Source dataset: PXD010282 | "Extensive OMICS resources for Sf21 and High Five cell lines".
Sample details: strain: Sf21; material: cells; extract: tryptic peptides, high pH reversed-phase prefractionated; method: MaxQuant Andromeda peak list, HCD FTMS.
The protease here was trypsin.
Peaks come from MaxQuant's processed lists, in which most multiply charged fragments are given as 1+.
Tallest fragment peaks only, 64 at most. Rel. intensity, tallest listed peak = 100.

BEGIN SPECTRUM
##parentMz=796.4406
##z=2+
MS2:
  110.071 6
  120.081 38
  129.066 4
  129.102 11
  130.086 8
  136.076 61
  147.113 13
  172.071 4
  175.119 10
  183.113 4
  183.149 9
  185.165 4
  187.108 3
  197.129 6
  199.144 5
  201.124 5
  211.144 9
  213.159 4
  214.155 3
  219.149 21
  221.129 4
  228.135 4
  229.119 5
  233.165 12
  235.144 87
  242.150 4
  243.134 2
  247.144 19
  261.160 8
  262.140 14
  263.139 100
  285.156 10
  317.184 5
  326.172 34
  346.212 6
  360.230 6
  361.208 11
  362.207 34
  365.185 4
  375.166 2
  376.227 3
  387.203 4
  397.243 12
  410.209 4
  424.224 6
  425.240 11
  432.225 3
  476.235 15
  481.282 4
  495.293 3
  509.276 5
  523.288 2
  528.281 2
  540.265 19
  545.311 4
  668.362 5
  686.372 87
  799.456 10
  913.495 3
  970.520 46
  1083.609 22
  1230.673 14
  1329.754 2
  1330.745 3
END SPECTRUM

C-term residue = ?
Lysine, K.

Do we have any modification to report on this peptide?
Nope.

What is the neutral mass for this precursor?
The neutral mass is 1590.867 Da, from (m/z − 1.00728) × 2.

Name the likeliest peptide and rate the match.
YVVFLGNLPLDVDK (99%)

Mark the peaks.
263.139: b2, 686.372: y6, 235.144: a2, 136.076: imm(Y), 970.520: y9, 120.081: imm(F), 362.207: b3, 326.172: internal-PLD, 1083.609: y10, 219.149: internal-VF-CO, 247.144: internal-VF, 540.265: internal-PLDVD, 476.235: y4, 262.140: y2, 1230.673: y11, 147.113: y1, 233.165: internal-FL-CO, 129.102: y1-H2O, 361.208: y3, 425.240: internal-PLDV, 799.456: y7, 285.156: internal-LGN, 211.144: internal-LP, 183.149: internal-LP-CO, 130.086: y1-NH3, 261.160: internal-FL, 360.230: internal-VFL, 346.212: internal-VVF, 201.124: internal-LD-CO, 668.362: y6-H2O, 509.276: b4, 229.119: internal-LD, 199.144: internal-VV, 481.282: a4, 228.135: internal-NL, 172.071: internal-GN, 913.495: y8, 1330.745: b12, 432.225: internal-FLGN